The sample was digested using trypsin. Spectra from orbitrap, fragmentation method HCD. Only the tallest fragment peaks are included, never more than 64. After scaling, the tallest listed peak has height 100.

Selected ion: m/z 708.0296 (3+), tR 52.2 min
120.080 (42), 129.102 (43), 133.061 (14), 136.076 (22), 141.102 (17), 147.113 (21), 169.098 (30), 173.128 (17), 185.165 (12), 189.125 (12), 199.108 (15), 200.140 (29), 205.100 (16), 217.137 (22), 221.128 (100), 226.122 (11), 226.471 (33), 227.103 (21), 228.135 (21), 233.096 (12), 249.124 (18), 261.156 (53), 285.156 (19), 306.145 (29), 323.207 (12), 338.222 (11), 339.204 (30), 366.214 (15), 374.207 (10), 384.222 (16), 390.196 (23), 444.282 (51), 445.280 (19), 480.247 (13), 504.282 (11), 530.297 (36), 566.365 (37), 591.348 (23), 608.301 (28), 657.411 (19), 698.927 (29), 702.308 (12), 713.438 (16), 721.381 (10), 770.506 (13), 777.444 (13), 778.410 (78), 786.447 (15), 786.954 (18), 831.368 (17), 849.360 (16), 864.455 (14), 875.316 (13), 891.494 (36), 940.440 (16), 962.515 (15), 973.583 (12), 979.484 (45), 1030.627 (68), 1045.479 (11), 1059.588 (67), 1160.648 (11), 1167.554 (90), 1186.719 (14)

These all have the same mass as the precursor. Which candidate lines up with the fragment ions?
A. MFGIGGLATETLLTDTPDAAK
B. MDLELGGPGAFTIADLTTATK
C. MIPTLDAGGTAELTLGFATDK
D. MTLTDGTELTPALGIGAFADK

Result: D, MTLTDGTELTPALGIGAFADK. Totals of matched b and y ions: 1 for A, 1 for B, 1 for C and 12 for D.

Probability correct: 0.99
Fragment matches:
y1 +K 147.113
y4 +FAD 480.247
y6 +GA 608.301
y7 +I 721.381
y8 +G 778.410
y9 +L 891.494
y10 +A 962.515
y11 +P 1059.588
y11 2+ 530.297
y12 +T 1160.648
b2 +MT 233.096
b8 849.360
y1-H2O 129.102
b7-H2O 702.308
b8-H2O 831.368
b10-H2O 1045.479
a2 205.100
internal PALG 339.204
immonium F 120.080
Likely co-fragmented peptide: QVGVPYILVALNK, charge 2, m/z 707.43; its peaks: b2 228.135, y2 261.156, b3 285.156, b4 384.222, y4 445.280, y9 1030.627, y11 1186.719